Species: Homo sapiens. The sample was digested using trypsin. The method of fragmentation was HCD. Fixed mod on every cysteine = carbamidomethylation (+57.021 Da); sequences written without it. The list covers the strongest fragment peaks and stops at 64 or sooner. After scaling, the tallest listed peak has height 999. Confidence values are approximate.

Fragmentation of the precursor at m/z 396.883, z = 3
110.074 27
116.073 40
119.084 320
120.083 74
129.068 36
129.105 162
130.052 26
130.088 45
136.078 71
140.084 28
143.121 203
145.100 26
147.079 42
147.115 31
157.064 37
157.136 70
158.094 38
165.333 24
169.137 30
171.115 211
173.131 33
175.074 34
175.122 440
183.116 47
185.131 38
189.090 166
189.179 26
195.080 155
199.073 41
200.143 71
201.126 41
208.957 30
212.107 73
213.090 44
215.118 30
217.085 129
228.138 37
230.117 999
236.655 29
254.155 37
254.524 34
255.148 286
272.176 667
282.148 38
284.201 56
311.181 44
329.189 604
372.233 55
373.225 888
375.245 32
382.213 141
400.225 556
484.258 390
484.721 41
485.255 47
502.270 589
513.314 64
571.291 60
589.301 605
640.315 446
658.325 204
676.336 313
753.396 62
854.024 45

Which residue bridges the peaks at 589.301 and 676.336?
The gap is 87.035, which matches serine (S), residue mass 87.032.

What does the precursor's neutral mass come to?
1187.627 Da, which is the difference m/z − 1.00728 multiplied by 3.

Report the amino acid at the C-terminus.
Arginine (R).

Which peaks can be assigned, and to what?
230.117	b2
373.225	y3
272.176	y2
589.301	y5
329.189	b3
502.270	y4
400.225	b4
175.122	y1
484.258	y4-H2O
676.336	y6
255.148	y2-NH3
171.115	int. VA
658.325	y6-H2O
143.121	int. VA-CO
189.090	int. SE-CO
382.213	b4-H2O
217.085	int. SE
212.107	b2-H2O
200.143	int. QV-CO
157.136	int. AL-CO
513.314	b5
571.291	y5-H2O
284.201	int. VAL
372.233	a4
183.116	int. LS-H2O
213.090	b2-NH3
147.079	int. SS-CO
199.073	int. SE-H2O
201.126	int. LS
158.094	y1-NH3
185.131	int. AL
157.064	int. SS-H2O
228.138	int. QV
175.074	int. SS
173.131	int. LS-CO

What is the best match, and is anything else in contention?
1) TQVALSSETPR (confident, 99%)

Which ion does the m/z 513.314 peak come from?
The peak at m/z 513.314 comes from b5, that is, the first 5 residues (TQVAL), charge 1+.